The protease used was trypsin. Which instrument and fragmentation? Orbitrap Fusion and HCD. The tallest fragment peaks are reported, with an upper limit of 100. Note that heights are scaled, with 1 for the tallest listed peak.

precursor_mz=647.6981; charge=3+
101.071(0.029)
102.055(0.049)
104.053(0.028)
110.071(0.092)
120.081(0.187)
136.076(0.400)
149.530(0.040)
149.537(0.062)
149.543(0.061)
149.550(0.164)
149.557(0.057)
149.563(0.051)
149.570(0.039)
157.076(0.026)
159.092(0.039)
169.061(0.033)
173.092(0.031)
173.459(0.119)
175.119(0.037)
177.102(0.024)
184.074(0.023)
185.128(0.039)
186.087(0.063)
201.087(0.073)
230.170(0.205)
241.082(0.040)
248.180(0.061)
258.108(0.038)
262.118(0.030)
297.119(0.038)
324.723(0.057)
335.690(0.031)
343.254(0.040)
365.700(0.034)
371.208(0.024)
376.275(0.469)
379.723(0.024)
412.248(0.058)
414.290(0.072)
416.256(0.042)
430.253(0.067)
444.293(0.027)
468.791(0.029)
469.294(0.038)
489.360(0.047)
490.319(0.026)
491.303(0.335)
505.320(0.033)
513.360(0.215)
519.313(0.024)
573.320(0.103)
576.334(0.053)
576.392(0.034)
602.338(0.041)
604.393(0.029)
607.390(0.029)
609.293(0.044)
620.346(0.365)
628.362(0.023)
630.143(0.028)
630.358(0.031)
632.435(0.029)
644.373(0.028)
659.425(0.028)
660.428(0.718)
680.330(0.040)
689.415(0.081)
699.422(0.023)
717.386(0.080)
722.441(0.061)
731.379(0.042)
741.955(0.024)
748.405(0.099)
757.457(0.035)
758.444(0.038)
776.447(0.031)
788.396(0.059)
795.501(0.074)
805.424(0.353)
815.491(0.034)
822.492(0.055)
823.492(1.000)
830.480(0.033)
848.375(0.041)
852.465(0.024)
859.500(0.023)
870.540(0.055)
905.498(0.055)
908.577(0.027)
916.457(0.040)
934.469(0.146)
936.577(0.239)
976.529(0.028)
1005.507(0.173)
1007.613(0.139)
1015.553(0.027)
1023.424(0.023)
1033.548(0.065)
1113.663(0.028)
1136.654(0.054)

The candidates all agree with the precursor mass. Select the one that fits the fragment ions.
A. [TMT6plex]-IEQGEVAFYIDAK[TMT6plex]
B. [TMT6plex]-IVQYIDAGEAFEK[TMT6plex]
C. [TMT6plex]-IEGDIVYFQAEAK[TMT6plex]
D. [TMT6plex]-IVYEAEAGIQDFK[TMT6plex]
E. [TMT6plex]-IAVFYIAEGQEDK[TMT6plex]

Option: E; peptide: [TMT6plex]-IAVFYIAEGQEDK[TMT6plex].

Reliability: very strong, 99%
Assigned peaks: 101.071 is imm Q | 102.055 is imm E | 120.081 is imm F | 136.076 is imm Y | 173.092 is internal AE-28 | 185.128 is internal IA | 186.087 is internal GQ | 201.087 is internal AE | 230.170 is intact tag | 258.108 is internal QE | 343.254 is b1 | 365.700 is y4-18(2+) | 376.275 is y1 | 414.290 is b2 | 491.303 is y2 | 513.360 is b3 | 602.338 is y3-18 | 620.346 is y3 | 632.435 is a4 | 660.428 is b4 | 731.379 is y4-17 | 748.405 is y4 | 788.396 is y5-17 | 795.501 is a5 | 805.424 is y5 | 823.492 is b5 | 908.577 is a6 | 916.457 is y6-18 | 934.469 is y6 | 936.577 is b6 | 1005.507 is y7 | 1007.613 is b7 | 1136.654 is b8